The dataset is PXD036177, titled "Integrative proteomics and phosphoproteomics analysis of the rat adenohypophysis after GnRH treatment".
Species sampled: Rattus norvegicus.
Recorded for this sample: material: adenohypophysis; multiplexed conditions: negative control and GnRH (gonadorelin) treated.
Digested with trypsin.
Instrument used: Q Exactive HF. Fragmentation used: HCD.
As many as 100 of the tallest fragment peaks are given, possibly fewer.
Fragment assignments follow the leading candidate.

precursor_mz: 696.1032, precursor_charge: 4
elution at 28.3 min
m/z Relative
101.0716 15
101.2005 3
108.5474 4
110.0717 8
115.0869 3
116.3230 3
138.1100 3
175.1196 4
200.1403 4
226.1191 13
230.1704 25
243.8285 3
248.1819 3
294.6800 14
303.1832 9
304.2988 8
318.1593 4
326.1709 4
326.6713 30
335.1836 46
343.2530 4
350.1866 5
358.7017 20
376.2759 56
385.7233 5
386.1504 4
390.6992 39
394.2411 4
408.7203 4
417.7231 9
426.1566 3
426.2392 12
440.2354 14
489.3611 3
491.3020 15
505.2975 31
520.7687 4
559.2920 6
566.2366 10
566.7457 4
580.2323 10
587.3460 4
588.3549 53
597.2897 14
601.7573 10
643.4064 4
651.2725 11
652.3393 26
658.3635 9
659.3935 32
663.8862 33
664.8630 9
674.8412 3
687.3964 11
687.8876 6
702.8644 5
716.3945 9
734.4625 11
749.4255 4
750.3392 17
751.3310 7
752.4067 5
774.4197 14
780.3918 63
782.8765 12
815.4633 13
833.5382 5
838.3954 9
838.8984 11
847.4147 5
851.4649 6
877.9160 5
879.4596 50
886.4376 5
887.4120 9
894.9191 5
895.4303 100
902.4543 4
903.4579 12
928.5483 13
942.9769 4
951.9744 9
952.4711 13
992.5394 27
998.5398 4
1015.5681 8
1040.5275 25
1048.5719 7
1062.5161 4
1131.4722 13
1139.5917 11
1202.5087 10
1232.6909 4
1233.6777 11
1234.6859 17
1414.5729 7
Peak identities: y1 +K[TMT6plex] at 376.28, y2 +D at 491.30, y3 +P at 588.35, y3^2+ at 294.68, y4 +A at 659.39, y5 +D at 774.42, y6 +E at 903.46, y7 +H at 1040.53, y7^2+ at 520.77, y8 +V at 1139.59, y11^2+ +GHA at 702.86, y12^2+ +C[Carbamidomethyl] at 782.88, y14^2+ +PQ at 895.43, y14^3+ at 597.29, y15^2+ +L at 951.97, b2 +[TMT6plex]-FQ at 505.30, b3 +M[Oxidation] at 652.34, b4 +Q at 780.39, b5 +V at 879.46, b6 +L at 992.54, y6-NH3 at 886.44, y13-NH3^2+ at 838.40, y15-H2O^2+ at 942.98, b4-CH4SO at 716.39, b5-CH4SO at 815.46, b6-CH4SO at 928.55, a5 at 851.46, int. PQ at 226.12, int. PQC[Carbamidomethyl] at 386.15, int. C[Carbamidomethyl]GHA at 426.16, int. PQC[Carbamidomethyl]GH at 580.23, imm Q at 101.07, imm H at 110.07, cleaved tag at 230.17, y13-NH3^2+ M+1 at 838.90, y15^2+ M+1 at 952.47
Candidate: [TMT6plex]-FQM[Oxidation]QVLPQC[Carbamidomethyl]GHAVHEDAPDK[TMT6plex]
Conf.: 0.99
Calculated mass: 2780.3780 Da
Precursor mass error: +2.0 ppm
Share of listed intensity explained: 58%
Bonds covered: 15 of 19
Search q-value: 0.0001
From protein: Protein phosphatase methylesterase 1 (Ppme1, Q4FZT2)
Residues: 339-358
Neutral mass: 2780.384 Da
Order not shown by the fragments: F1-Q2, P7-Q8, G10-A12